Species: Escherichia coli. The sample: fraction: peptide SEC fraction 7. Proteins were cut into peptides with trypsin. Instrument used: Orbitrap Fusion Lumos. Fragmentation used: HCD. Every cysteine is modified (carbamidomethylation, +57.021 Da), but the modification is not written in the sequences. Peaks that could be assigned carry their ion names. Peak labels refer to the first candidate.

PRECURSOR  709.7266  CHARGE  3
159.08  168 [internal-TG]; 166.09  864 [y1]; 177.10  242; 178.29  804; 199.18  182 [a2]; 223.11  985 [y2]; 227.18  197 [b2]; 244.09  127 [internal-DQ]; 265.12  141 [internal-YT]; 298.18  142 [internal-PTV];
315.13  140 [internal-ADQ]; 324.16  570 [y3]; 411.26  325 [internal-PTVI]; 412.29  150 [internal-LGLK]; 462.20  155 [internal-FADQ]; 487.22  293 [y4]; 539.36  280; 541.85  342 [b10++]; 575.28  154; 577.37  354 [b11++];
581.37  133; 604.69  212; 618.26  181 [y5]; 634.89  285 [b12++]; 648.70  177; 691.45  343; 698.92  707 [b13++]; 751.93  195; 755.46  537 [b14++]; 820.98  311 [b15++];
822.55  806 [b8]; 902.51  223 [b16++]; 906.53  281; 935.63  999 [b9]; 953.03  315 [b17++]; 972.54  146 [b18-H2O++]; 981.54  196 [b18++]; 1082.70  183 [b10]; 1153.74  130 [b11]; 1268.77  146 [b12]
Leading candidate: ILGLKPTVIFADQIMYTGF
Estimated probability: 0.99
Mods: none
Calculated monoisotopic mass: 2126.1486 Da
Error: +4.4 ppm
Cleavages seen: 12 of 18
Source protein: DNA-directed RNA polymerase subunit beta' (rpoC, P0A8T8)
Organism: Escherichia coli
Observed mass: 2126.158 Da